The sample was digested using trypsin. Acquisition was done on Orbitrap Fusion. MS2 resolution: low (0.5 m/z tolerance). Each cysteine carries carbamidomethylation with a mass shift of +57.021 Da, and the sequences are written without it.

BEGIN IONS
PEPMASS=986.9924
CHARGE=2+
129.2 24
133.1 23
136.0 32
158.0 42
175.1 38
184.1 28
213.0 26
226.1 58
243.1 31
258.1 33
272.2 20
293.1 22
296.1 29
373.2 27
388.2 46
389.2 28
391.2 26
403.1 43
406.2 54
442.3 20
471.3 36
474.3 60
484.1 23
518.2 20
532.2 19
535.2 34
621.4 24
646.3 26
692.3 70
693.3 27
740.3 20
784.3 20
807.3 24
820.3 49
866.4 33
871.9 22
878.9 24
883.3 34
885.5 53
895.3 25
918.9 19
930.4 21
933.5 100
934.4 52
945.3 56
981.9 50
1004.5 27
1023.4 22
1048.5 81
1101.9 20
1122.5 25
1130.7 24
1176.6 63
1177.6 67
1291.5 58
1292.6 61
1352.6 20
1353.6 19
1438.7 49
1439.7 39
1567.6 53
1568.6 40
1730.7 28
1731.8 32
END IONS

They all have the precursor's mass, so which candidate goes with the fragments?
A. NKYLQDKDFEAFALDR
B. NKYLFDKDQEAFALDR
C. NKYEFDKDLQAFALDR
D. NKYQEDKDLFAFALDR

NKYEFDKDLQAFALDR, labeled C. Tally of matched b and y ions: 13 for A, 13 for B, 21 for C and 14 for D.

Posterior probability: 99%
Explained peaks: {"imm Y": 136.0, "y1-17": 158.0, "y1": 175.1, "b2-17": 226.1, "b2": 243.1, "y2-18": 272.2, "b3-18": 388.2, "y3": 403.1, "b3": 406.2, "y4": 474.3, "b4-17": 518.2, "b4": 535.2, "y5": 621.4, "y11^2": 646.3, "y6": 692.3, "y6 iso1": 693.3, "y13^2": 784.3, "y7": 820.3, "y14^2": 866.4, "y15^2": 930.4, "y8": 933.5, "y8 iso1": 934.4, "b8-17": 1023.4, "y9": 1048.5, "y10": 1176.6, "y11": 1291.5, "b11": 1352.6, "b11 iso1": 1353.6, "y12": 1438.7, "y12 iso1": 1439.7, "y13": 1567.6, "y13 iso1": 1568.6, "y14": 1730.7, "y14 iso1": 1731.8}